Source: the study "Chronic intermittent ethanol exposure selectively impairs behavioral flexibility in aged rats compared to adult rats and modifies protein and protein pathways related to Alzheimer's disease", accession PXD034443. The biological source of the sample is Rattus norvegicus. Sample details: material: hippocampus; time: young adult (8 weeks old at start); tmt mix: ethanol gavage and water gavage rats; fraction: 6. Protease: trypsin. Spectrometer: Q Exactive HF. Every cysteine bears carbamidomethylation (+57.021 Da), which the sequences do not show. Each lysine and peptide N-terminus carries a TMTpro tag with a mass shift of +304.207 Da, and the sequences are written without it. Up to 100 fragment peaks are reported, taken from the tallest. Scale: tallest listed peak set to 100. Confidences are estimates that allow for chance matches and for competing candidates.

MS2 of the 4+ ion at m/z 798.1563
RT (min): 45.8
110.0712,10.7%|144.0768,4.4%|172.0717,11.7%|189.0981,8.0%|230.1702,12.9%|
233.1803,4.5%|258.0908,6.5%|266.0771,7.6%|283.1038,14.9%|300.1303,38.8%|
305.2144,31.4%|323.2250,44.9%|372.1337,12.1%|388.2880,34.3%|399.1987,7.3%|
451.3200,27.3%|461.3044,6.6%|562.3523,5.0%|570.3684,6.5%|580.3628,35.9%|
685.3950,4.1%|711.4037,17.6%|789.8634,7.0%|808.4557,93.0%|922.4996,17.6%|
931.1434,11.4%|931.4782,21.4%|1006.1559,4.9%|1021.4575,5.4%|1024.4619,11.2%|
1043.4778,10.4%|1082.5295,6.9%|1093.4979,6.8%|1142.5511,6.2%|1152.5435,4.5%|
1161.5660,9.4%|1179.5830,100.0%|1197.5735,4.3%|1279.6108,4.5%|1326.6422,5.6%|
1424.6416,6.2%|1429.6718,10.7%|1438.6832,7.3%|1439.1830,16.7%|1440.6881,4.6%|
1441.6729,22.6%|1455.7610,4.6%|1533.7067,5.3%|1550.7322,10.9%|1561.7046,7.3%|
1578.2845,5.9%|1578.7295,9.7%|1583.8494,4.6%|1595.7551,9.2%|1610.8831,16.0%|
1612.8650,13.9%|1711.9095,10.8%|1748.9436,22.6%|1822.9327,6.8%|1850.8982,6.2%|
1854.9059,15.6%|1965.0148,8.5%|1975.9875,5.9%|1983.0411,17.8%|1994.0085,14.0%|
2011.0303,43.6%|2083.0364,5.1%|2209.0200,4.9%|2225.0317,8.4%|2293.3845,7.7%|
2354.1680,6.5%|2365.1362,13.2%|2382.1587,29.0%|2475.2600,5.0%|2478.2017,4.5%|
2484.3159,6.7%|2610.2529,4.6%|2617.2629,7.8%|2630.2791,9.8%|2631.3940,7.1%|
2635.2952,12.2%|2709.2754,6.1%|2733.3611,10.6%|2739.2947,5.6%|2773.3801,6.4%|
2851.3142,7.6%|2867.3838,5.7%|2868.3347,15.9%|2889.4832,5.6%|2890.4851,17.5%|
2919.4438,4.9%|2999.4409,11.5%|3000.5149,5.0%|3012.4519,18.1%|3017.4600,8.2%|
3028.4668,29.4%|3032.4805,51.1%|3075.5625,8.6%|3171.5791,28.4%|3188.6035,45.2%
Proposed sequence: NGQVCFSTQDHKPCNPMEK
Match probability: 0.99
Modified residues: only the fixed ones
Precursor error: -0.8 ppm
Intensity explained: 42%
Bond coverage: 10 of 18
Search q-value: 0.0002
Source protein: Protein phosphatase 1B (Ppm1b, P35815)
Taxon: Rattus norvegicus
Observed mass: 3188.596 Da
Order not fixed by the main ion series: N1-Q9
Fragment ions:
immonium H 110.0712
tag ion 305.2144
internal PCN 372.1337
y1 451.3200
y2-H2O 562.3523
y2 580.3628
b4-H2O 685.3950
y3 711.4037
b11++ 789.8634
y4 808.4557
y5 922.4996
y6 1082.5295
y7-H2O 1161.5660
y7 1179.5830
b9 1326.6422
b10-NH3 1424.6416
b10 1441.6729
a11 1550.7322
b11-NH3 1561.7046
b11 1578.7295
y9 1748.9436
a12 1983.0411
b12-NH3 1994.0085
b12 2011.0303
a15 2354.1680
b15-NH3 2365.1362
b15 2382.1587
b17 2610.2529
b18 2739.2947